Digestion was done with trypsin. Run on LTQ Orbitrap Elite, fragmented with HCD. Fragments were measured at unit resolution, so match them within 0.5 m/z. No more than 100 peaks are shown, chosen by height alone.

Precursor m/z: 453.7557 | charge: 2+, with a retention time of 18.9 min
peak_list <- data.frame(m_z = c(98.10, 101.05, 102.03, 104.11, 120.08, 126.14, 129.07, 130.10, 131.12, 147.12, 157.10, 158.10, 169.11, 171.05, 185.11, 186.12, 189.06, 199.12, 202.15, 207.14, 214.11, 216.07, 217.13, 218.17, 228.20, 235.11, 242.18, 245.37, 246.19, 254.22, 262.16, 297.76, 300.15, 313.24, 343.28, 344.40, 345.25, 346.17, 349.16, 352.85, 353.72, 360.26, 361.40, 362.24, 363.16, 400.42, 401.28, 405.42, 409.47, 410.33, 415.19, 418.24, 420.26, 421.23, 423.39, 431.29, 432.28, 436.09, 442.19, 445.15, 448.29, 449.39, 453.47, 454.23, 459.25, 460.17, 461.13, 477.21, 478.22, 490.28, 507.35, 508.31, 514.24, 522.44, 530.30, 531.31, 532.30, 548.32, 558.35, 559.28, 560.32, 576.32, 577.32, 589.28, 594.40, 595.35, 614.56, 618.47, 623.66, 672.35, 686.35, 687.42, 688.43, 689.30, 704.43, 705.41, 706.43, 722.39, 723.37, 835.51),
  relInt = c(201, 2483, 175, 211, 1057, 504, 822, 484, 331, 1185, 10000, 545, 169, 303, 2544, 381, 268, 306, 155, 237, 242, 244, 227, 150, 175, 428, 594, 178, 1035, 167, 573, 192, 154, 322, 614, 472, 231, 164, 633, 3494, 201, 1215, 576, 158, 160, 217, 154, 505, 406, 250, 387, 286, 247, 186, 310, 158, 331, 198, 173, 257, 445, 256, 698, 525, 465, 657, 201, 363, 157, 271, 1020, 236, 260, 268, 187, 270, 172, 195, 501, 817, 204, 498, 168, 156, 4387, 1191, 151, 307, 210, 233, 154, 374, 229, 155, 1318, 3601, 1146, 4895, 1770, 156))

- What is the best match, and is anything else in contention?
  ALQSFNVK (99%)

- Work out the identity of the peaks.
  120.08  Imm-F
129.07  y1-H2O
147.12  y1
157.10  a2
185.11  b2
246.19  y2
313.24  b3
352.85  y6-H2O^2
360.26  y3
490.28  y4-NH3
507.35  y4
508.31  y4 iso1
576.32  y5-H2O
594.40  y5
595.35  y5 iso1
704.43  y6-H2O
705.41  y6-NH3
706.43  y6-NH3 iso1
722.39  y6
723.37  y6 iso1